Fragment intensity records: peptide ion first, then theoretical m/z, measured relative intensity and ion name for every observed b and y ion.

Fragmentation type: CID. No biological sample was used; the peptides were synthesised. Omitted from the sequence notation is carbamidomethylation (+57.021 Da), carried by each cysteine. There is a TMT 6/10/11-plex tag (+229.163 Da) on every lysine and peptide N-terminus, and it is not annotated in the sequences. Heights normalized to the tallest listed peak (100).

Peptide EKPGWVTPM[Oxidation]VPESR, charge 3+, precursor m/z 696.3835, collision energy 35
262.151=50% [y2]
359.213=25% [b1]
488.246=25% [y4]
528.816=38% [b5^2]
578.350=88% [b6^2]
628.874=100% [b7^2]
800.452=50% [b10^2]
831.403=38% [y7]
864.969=12% [y13^2]
913.500=75% [b12^2]
932.451=25% [y8]
957.016=12% [b13^2]
1256.740=12% [b7]

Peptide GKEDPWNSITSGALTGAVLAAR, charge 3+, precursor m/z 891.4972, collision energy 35
329.206=11% [y7^2]
387.250=11% [b3^2]
430.277=11% [y4]
436.272=7% [y9^2]
444.763=18% [b4^2]
471.790=7% [y10^2]
500.301=4% [y11^2]
529.346=14% [y5]
543.817=7% [y12^2]
586.329=7% [b6^2]
594.341=7% [y13^2]
600.383=14% [y6]
643.351=32% [b7^2]
644.450=39% [b2]
650.883=7% [y14^2]
657.404=61% [y7]
686.867=71% [b8^2]
694.399=7% [y15^2]
758.452=75% [y8]
773.492=25% [b3]
793.933=54% [b10^2]
837.449=25% [b11^2]
844.460=32% [y17^2]
865.959=43% [b12^2]
871.536=89% [y9]
901.478=54% [b13^2]
942.573=32% [y10]
950.500=11% [y19^2]
958.020=43% [b14^2]
985.572=14% [b5]
999.595=68% [y11]
1008.544=25% [b15^2]
1015.021=11% [y20^2]
1037.054=14% [b16^2]
1072.573=25% [b17^2]
1086.627=64% [y12]
1122.107=18% [b18^2]
1171.651=14% [b6]
1178.649=11% [b19^2]
1187.674=100% [y13]
1193.650=7% [y21^2]
1214.168=25% [b20^2]
1249.686=29% [b21^2]
1285.694=7% [b7]
1300.758=14% [y14]
1387.790=14% [y15]
1485.810=4% [b9]
1501.833=7% [y16]
1784.965=79% [y18]

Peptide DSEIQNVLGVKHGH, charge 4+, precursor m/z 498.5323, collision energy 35
156.077=2% [y1]
213.098=2% [y2]
326.201=2% [y7^3]
345.197=3% [b1]
350.157=1% [y3]
354.211=3% [y4^2]
359.224=4% [y8^3]
397.238=11% [y9^3]
403.745=3% [y5^2]
432.229=81% [b2]
439.924=25% [y10^3]
477.619=9% [y11^3]
488.798=81% [y7^2]
538.332=26% [y8^2]
549.644=2% [y13^3]
561.272=80% [b3]
595.354=100% [y9^2]
612.684=7% [b13^3]
659.383=50% [y10^2]
674.356=41% [b4]
707.415=2% [y4]
715.925=2% [y11^2]
802.414=12% [b5]
916.457=13% [b6]
918.523=2% [b13^2]
1015.526=1% [b7]

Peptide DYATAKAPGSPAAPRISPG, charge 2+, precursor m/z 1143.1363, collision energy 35
345.197=5% [b1]
508.260=4% [b2]
579.298=5% [b3]
626.362=12% [y6]
680.345=6% [b4]
697.399=6% [y7]
710.895=1% [b10^2]
751.382=5% [b5]
759.422=3% [b11^2]
768.436=10% [y8]
794.940=3% [b12^2]
803.467=5% [y15^2]
830.459=6% [b13^2]
853.991=8% [y16^2]
865.489=21% [y9]
878.985=1% [b14^2]
889.510=3% [y17^2]
952.521=7% [y10]
957.036=8% [b15^2]
971.041=100% [y18^2]
1009.543=5% [y11]
1013.578=6% [b16^2]
1057.094=14% [b17^2]
1105.620=3% [b18^2]
1106.595=67% [y12]
1108.640=42% [b6]
1177.632=29% [y13]
1179.677=31% [b7]
1333.752=2% [b9]
1420.784=10% [b10]
1534.890=9% [y14]
1588.874=4% [b12]
1605.927=7% [y15]
1659.911=8% [b13]
1706.975=6% [y16]
1778.012=4% [y17]
1941.076=6% [y18]

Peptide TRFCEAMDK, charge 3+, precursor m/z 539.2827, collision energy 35
244.163=3% [b2^2]
311.675=2% [y3^2]
317.697=4% [b3^2]
331.218=2% [b1]
376.276=54% [y1]
397.713=6% [b4^2]
462.234=35% [b5^2]
487.319=3% [b2]
491.303=33% [y2]
497.753=16% [b6^2]
563.273=12% [b7^2]
565.265=1% [y7^2]
620.786=100% [b8^2]
622.343=43% [y3]
634.387=5% [b3]
643.315=3% [y8^2]
693.380=33% [y4]
822.423=3% [y5]
923.461=3% [b5]
994.498=3% [b6]
1125.538=1% [b7]
1129.522=1% [y7]
1240.565=3% [b8]

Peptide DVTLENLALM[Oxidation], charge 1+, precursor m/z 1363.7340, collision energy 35
444.266=3% [b2]
545.313=6% [b3]
658.397=9% [b4]
787.440=24% [b5]
901.483=33% [b6]
1014.567=63% [b7]
1085.604=99% [b8]
1198.688=100% [b9]

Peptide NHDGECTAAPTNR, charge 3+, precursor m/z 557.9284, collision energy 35
175.119=2% [y1]
244.135=5% [y4^2]
289.162=1% [y2]
298.653=8% [b3^2]
315.172=1% [y6^2]
327.164=7% [b4^2]
344.213=2% [b1]
390.210=3% [y3]
391.685=42% [b5^2]
445.711=9% [y8^2]
471.701=43% [b6^2]
481.272=10% [b2]
487.262=83% [y4]
510.232=3% [y9^2]
522.224=100% [b7^2]
538.743=5% [y10^2]
593.261=48% [b9^2]
596.299=8% [b3]
629.337=39% [y6]
641.788=1% [b10^2]
653.320=5% [b4]
692.312=1% [b11^2]
730.384=26% [y7]
749.333=2% [b12^2]
782.363=18% [b5]
890.415=8% [y8]
942.394=1% [b6]
1076.479=1% [y10]
1185.516=1% [b9]

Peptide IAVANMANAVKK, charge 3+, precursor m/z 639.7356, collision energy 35
343.254=18% [b1]
367.270=3% [y2^2]
376.276=30% [y1]
414.291=21% [b2]
416.805=12% [y3^2]
452.323=12% [y4^2]
509.345=18% [y5^2]
513.360=24% [b3]
544.863=18% [y6^2]
584.397=18% [b4]
610.383=15% [y7^2]
667.405=27% [y8^2]
698.440=21% [b5]
702.924=30% [y9^2]
733.534=24% [y2]
752.458=45% [y10^2]
771.466=42% [b11^2]
787.976=100% [y11^2]
829.480=9% [b6]
832.602=15% [y3]
900.517=9% [b7]
903.639=12% [y4]
1014.560=6% [b8]
1017.682=6% [y5]
1085.598=6% [b9]
1088.719=6% [y6]
1184.666=3% [b10]

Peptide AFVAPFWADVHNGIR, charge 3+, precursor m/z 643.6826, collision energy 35
230.137=2% [y4^2]
288.203=1% [y2]
298.667=8% [y5^2]
301.207=2% [b1]
345.224=7% [y3]
348.201=14% [y6^2]
405.714=8% [y7^2]
441.233=10% [y8^2]
448.276=5% [b2]
459.267=29% [y4]
534.273=14% [y9^2]
547.344=20% [b3]
596.326=48% [y5]
607.807=2% [y10^2]
618.381=100% [b4]
656.333=19% [y11^2]
691.852=4% [y12^2]
695.395=24% [y6]
715.434=2% [b5]
735.890=19% [b11^2]
741.386=1% [y13^2]
792.912=8% [b12^2]
810.422=52% [y7]
814.920=2% [y14^2]
821.422=8% [b13^2]
862.502=74% [b6]
877.964=8% [b14^2]
881.459=49% [y8]
1048.582=5% [b7]
1067.538=16% [y9]
1119.619=3% [b8]
1214.607=4% [y10]
1234.646=10% [b9]
1311.659=2% [y11]
1333.714=6% [b10]

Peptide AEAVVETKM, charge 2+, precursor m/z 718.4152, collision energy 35
301.207=22% [b1]
430.250=56% [b2]
501.287=62% [b3]
507.316=23% [y2]
600.355=84% [b4]
608.364=73% [y3]
643.890=100% [b8^2]
699.424=51% [b5]
737.406=48% [y4]
828.466=55% [b6]
836.475=90% [y5]
929.514=16% [b7]
935.543=47% [y6]
1006.580=61% [y7]
1135.623=34% [y8]

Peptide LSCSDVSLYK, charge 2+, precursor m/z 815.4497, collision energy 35
343.254=16% [b1]
376.276=80% [y1]
430.286=11% [b2]
539.339=32% [y2]
590.317=6% [b3]
600.810=3% [y8^2]
644.326=2% [y9^2]
652.423=15% [y3]
677.349=4% [b4]
739.455=39% [y4]
792.376=100% [b5]
838.524=80% [y5]
891.444=23% [b6]
953.551=11% [y6]
978.476=21% [b7]
1040.583=11% [y7]
1091.560=17% [b8]
1200.613=13% [y8]
1254.624=21% [b9]
1287.645=47% [y9]

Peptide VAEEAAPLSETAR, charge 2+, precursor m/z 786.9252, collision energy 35
246.156=1% [y2]
329.239=36% [b1]
347.204=15% [y3]
400.276=25% [b2]
476.246=3% [y4]
529.318=47% [b3]
563.278=7% [y5]
658.361=66% [b4]
676.362=4% [y6]
729.398=73% [b5]
773.415=54% [y7]
800.435=100% [b6]
844.452=38% [y8]
897.488=6% [b7]
915.489=64% [y9]
1010.572=16% [b8]
1044.532=50% [y10]
1097.604=7% [b9]
1173.575=32% [y11]
1226.647=18% [b10]
1244.612=89% [y12]
1327.694=4% [b11]
1398.731=10% [b12]